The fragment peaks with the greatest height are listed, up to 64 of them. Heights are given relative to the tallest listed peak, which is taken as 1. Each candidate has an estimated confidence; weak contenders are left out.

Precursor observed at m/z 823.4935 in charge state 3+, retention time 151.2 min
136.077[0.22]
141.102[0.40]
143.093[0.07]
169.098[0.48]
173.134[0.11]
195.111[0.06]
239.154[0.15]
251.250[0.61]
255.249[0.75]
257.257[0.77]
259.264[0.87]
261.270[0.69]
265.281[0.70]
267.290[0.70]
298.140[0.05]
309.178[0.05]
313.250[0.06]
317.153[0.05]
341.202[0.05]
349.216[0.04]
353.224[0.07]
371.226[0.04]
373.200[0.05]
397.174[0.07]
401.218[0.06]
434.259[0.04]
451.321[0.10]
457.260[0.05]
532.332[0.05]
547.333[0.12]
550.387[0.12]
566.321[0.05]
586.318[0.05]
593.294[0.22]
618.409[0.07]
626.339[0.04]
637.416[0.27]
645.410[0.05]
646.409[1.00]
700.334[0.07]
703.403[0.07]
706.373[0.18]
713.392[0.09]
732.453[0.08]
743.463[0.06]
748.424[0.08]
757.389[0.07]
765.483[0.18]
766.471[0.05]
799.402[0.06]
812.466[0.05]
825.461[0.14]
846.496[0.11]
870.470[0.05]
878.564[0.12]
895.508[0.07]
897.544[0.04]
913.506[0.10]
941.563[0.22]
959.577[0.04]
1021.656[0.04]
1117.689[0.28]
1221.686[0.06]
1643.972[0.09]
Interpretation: [TMTpro]-ELVPPTPAEIPAAIQSVK[TMTpro] [99%]
Modifications: a TMTpro tag on the N-terminus and a TMTpro tag on K18
Formula: C101[13C]14H192N22[15N]4O32
Calculated monoisotopic mass: 2467.4547 Da
Mass error: +1.6 ppm
Bond coverage: 10 of 17
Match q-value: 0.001
Peptide ends: one end was not made by the enzyme
Order not shown by the fragments: L2-V3, P5-T6, P7-I10, P11-A13
Fragment ions: 451.321 is y1, 550.387 is y2, 637.416 is y3, 765.483 is y4, 878.564 is y5, 1117.689 is y8, 434.259 is b1, 646.409 is b3, 743.463 is b4, 941.563 is b6, 618.409 is a3, 298.140 is internal PAE, 593.294 is internal PPTPAE

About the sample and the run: The sample analysed here came from Cricetulus griseus. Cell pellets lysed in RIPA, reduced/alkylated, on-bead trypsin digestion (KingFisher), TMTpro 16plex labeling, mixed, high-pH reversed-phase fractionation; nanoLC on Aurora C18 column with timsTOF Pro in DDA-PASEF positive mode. Sample details: run type: fraction series; strain: CHO-K1 GS; material: cells; extract: tryptic peptides, high pH reversed-phase fraction; fraction: fraction 3. Protease for the digest: trypsin. Acquisition was done on timsTOF Pro.